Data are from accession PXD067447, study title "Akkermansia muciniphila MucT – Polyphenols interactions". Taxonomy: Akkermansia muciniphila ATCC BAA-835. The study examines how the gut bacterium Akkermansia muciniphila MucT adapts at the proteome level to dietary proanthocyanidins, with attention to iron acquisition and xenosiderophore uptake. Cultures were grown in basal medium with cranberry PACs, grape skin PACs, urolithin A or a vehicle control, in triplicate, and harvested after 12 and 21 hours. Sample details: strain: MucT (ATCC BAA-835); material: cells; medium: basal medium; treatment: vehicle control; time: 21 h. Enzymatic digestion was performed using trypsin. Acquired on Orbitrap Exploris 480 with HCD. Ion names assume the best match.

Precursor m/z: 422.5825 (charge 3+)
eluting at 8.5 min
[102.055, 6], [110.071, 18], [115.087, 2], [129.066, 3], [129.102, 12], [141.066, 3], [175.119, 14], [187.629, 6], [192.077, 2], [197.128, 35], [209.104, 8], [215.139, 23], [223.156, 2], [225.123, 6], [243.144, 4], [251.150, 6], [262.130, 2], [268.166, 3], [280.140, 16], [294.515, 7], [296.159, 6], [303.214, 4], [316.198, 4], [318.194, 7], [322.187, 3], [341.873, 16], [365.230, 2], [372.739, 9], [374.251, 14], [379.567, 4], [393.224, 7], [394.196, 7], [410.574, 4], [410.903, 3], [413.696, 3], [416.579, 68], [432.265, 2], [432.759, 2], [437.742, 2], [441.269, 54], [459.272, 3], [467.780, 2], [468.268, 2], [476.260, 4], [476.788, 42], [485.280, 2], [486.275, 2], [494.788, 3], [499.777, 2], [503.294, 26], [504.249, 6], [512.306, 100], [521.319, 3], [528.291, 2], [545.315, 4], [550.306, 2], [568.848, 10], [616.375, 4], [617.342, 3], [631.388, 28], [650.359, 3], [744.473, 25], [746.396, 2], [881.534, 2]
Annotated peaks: y1 +R 175.12, y2 +K 303.21, y3 +A 374.25, y3(2+) 187.63, y4 +E 503.29, y5 +K 631.39, y5(2+) 316.20, y6 +L 744.47, y6(2+) 372.74, y7 +H 881.53, y7(2+) 441.27, y8(2+) +A 476.79, y8(3+) 318.19, y9(2+) +A 512.31, y9(3+) 341.87, y10(2+) +L 568.85, y10(3+) 379.57, y4-18 485.28, y4-18(2+) 243.14, y7-18(2+) 432.27, y7-17(2+) 432.76, y8-18(2+) 467.78, b2-18 225.12, b3-18 296.16, b6-18 617.34, b8-18(2+) 437.74, a1 102.06, a2 215.14, precursor-18(3+) 416.58, int AH 209.10, int HL-28 223.16, int HL 251.15, int AAH 280.14, int AHL 322.19, int LAAH 393.22, imm(H) 110.07
Best hit: ELAAHLKEAKR - confident
Modifications: none
Elemental formula: C55H96N18O16
Theoretical neutral mass: 1264.7252 Da
Matched intensity: 81%
Taxon: Akkermansia muciniphila
Residues whose order the peaks leave open: none